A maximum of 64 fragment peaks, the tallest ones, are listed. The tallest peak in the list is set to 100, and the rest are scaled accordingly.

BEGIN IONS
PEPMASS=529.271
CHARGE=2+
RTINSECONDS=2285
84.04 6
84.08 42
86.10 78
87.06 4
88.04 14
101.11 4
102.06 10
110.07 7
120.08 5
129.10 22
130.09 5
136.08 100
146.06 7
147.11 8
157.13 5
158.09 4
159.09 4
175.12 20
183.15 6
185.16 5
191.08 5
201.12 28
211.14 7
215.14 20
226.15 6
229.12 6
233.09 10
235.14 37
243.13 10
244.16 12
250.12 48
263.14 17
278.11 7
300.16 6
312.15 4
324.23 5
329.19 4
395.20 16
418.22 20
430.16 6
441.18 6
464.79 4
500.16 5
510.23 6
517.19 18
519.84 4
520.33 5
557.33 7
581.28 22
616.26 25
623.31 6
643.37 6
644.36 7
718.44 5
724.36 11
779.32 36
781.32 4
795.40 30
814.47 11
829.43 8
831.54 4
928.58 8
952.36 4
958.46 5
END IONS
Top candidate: VTSFEVGYR, probable
Modified residues: none; Molecular formula: C48H72N12O15; Intensity explained: 23%; Bond coverage: 5 of 8; Observed mass: 1056.527 Da
Fragment annotation: 84.04 -> immonium E-H2O, 102.06 -> immonium E, 120.08 -> immonium F, 136.08 -> immonium Y, 158.09 -> y1-NH3, 175.12 -> y1, 201.12 -> b2, 395.20 -> y3, 623.31 -> y5, 958.46 -> y8

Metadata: Taxonomy: Maribacter sp. MAR_2009_72. Cells pelleted, bead-beating lysis, short SDS-PAGE run, in-gel trypsin digestion, C18 desalting; EASY-nLC 1200 with self-packed C18 column, 85 min gradient, Q Exactive HF data-dependent top 15 acquisition, label-free quantification. Conditions of this sample: strain: MAR_2009_72 (DSM 29384); material: cells; medium: HaHa_100V with 0.3 g/L casamino acids; treatment: galactose; dose: 2 g/L; time: harvest at OD600 0.25. The digest was prepared with trypsin. Instrument: Q Exactive HF, HCD.